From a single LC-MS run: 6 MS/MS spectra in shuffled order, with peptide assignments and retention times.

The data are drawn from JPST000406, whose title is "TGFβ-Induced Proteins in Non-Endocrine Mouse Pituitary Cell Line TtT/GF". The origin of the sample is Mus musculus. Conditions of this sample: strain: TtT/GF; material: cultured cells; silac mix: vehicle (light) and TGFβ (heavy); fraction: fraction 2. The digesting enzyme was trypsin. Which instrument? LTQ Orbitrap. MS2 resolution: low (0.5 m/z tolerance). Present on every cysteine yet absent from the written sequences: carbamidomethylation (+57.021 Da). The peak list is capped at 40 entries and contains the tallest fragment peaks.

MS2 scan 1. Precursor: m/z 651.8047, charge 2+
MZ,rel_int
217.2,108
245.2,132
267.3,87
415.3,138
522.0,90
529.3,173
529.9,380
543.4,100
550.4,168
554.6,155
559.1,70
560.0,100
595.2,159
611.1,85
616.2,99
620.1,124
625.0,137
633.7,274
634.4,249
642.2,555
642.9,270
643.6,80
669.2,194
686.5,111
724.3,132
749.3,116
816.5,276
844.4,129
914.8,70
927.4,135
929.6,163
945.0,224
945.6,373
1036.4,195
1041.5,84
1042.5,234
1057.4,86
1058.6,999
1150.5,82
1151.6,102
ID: LMIEM(ox)DGTENK(+6)
How sure: high
Alternative assignments: none
Fragment annotation:
1058.6  y9+
529.9  y9++
945.6  y8+
816.5  y7+
642.9  precursor-H2O++
634.4  b5+
1036.4  b9+
669.2  y6+
554.6  y5+
927.4  y8-H2O+
245.2  b2+
749.3  b6+
217.2  a2+
267.3  y2+
1041.5  y9-NH3+
1150.5  b10+
tR = 37.1 min

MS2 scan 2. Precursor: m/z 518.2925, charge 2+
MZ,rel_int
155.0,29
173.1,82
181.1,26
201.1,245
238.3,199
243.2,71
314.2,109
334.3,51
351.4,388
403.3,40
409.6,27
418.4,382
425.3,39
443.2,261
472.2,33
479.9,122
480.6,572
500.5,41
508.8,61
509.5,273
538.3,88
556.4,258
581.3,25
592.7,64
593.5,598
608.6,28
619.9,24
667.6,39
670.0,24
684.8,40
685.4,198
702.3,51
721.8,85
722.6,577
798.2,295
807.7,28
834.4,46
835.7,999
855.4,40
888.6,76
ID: AELELELGR(+6)
How sure: high
Alternative assignments: none
Fragment annotation:
835.7  y7+
593.5  y5+
722.6  y6+
480.6  y4+
351.4  y3+
418.4  y7++
509.5  precursor-H2O++
443.2  b4+
556.4  b5+
201.1  b2+
238.3  y2+
685.4  b6+
314.2  b3+
538.3  b5-H2O+
173.1  a2+
334.3  y3-NH3+
855.4  b8+
425.3  b4-H2O+
667.6  b6-H2O+
181.1  y1+
tR = 43.0 min

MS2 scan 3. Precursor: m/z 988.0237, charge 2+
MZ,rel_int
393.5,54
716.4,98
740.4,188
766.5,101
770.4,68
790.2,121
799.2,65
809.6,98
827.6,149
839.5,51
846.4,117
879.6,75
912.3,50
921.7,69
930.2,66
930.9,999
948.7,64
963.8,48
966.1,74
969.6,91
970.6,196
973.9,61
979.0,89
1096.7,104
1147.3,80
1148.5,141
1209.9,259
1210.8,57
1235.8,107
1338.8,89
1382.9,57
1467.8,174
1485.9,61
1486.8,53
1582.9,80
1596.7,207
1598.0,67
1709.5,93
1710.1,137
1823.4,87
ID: DR(+6)DVTFSPATIEEELIK(+6)
How sure: high
Alternative assignments: none
Fragment annotation:
930.9  y16++
1209.9  b11+
1596.7  b14+
740.4  b6+
1467.8  b13+
827.6  b7+
1148.5  y10+
1710.1  b15+
1235.8  y11+
1096.7  b10+
766.5  y6+
809.6  b7-H2O+
1338.8  b12+
979.0  precursor-H2O++
1582.9  y14+
879.6  y7+
921.7  y16-H2O++
1382.9  y12+
1210.8  b11+ M+1
393.5  b3+
912.3  b16++
tR = 74.6 min

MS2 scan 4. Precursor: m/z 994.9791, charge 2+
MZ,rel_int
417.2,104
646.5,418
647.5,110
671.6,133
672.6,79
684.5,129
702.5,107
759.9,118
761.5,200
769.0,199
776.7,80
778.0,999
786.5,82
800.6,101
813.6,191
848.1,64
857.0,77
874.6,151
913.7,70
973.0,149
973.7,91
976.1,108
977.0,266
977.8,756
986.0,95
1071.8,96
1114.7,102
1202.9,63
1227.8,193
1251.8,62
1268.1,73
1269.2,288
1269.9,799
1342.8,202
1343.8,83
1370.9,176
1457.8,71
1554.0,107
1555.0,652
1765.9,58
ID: EFSAPSTPTGTLEFAGGDAK(+6)
How sure: high
Alternative assignments: none
Fragment annotation:
778.0  y16++
1269.9  y13+
1555.0  y16+
813.6  y17++
1370.9  y14+
671.6  y7+
702.5  b7-H2O+
800.6  y8+
1071.8  y11+
986.0  precursor-H2O++
857.0  y18++
1457.8  y15+
913.7  y9+
848.1  y18-H2O++
1251.8  y13-H2O+
1765.9  b18+
tR = 52.4 min

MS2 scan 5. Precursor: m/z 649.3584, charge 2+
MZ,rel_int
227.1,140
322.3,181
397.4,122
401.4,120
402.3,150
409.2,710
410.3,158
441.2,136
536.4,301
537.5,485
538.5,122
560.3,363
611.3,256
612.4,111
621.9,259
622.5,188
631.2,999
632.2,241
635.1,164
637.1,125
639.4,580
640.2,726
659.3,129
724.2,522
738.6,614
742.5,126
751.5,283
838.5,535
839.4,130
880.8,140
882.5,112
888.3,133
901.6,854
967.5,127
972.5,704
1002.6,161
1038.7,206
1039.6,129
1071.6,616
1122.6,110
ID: LIVAYVDDLDR(+6)
How sure: high
Alternative assignments: none
Fragment annotation:
901.6  y7+
640.2  precursor-H2O++
409.2  y3+
972.5  y8+
1071.6  y9+
738.6  y6+
639.4  y5+
560.3  b5+
536.4  y9++
1002.6  b9+
410.3  y3+ M+1
227.1  b2+
659.3  b6+
397.4  b4+
tR = 56.9 min

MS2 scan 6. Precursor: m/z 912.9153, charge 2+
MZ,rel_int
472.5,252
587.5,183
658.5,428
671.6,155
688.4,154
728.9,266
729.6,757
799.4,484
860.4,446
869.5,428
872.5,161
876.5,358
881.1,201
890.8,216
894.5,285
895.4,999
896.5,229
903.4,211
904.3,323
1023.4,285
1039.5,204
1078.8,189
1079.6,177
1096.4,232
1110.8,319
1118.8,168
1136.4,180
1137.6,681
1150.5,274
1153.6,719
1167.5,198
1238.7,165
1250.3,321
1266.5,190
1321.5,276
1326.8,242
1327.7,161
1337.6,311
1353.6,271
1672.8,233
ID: LNM(ox)EAINYMAADGDFK(+6)
How sure: fairly high
Alternative assignments: none
Fragment annotation:
729.6  y7+
1137.6  y10+
799.4  y14++
860.4  y8+
658.5  y6+
904.3  precursor-H2O++
1250.3  y11+
1023.4  y9+
1321.5  y12+
1150.5  b10-NH3+
1353.6  b12+
472.5  y4+
1672.8  b15+
1096.4  b9+
1167.5  b10+
587.5  y5+
1238.7  b11+
688.4  b6+
tR = 69.8 min